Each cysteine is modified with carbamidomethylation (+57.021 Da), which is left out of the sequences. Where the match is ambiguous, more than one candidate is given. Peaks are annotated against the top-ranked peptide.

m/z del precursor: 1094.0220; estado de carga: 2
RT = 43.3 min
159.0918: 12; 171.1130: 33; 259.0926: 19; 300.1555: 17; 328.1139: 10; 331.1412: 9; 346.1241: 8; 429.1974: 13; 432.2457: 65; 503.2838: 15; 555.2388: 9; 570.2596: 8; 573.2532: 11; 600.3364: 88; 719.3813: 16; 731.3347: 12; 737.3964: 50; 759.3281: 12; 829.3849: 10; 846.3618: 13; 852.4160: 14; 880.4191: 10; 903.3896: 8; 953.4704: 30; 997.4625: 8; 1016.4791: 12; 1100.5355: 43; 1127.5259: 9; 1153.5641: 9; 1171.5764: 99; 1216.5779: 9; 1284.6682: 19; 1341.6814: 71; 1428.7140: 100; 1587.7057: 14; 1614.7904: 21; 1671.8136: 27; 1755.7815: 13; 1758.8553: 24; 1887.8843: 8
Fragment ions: {"159.0918": "imm(W)", "171.1130": "b2", "259.0926": "int. EE", "300.1555": "b3", "328.1139": "int. EES-18", "331.1412": "int. SGW", "346.1241": "int. EES", "429.1974": "b4", "432.2457": "y4", "503.2838": "y5", "555.2388": "b6-18", "573.2532": "b6", "600.3364": "y6", "719.3813": "y7-18", "731.3347": "a7", "737.3964": "y7", "759.3281": "b7", "846.3618": "b8", "852.4160": "y8", "903.3896": "b9", "953.4704": "y9", "1016.4791": "b10", "1100.5355": "y10", "1153.5641": "y11-18", "1171.5764": "y11", "1216.5779": "b12-18", "1284.6682": "y12", "1341.6814": "y13", "1428.7140": "y14", "1587.7057": "b15", "1614.7904": "y15", "1671.8136": "y16", "1755.7815": "b17", "1758.8553": "y17", "1887.8843": "y18"}
First choice: AVEESGWSGIAFTDHPAPSTK
Confidence: firm, 99%
PTMs: none; Monoisotopic mass: 2186.0280 Da; Backbone bonds with an ion: 16 of 20; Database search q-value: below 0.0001; Source protein: Dehydrogenase (FRAAL2449, Q0RMZ8); Position in protein: 30-50; Protein's organism: Frankia alni; Measured neutral mass: 2186.029 Da

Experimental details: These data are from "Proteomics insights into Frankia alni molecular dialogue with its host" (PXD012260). Derived from Frankia alni ACN14a. Conditions of this sample: strain: ACN14a. Enzyme used for proteolysis: trypsin. Analysis was carried out on Q Exactive.